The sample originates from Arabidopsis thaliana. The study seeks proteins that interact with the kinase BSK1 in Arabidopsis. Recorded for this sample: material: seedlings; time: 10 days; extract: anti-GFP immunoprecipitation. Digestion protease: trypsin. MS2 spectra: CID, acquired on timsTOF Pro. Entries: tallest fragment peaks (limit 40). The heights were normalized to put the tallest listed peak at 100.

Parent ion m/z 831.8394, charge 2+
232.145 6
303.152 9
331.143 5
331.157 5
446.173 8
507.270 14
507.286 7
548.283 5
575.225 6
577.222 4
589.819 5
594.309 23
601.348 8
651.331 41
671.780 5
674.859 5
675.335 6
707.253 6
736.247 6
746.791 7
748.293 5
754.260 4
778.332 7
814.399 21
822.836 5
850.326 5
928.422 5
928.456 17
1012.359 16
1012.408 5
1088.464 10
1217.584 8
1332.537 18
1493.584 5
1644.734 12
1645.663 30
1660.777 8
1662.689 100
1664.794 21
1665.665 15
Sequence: (cam)-IC(cam)DEC(cam)NYGSFQGR - 85%
PTMs: carbamidomethylation on the N-terminus, carbamidomethylation on C2 and carbamidomethylation on C5 | Monoisotopic mass: 1661.6562 Da | Intensity explained: 39% | Cleavages seen: 10 of 12 | Source protein: PHD finger-like domain-containing protein 5B (At1g07170, Q0WMV8) | Stretches of unproven order: F10-Q11, G12-R13
Matched peaks: 232.145 (y2); 303.152 (a2); 331.143 (b2); 446.173 (b3); 507.270 (y4); 575.225 (b4); 594.309 (y5); 651.331 (y6); 746.791 (y12^2); 814.399 (y7); 822.836 (precursor-18^2); 928.422 (y8); 1012.359 (b7); 1088.464 (y9); 1332.537 (y11)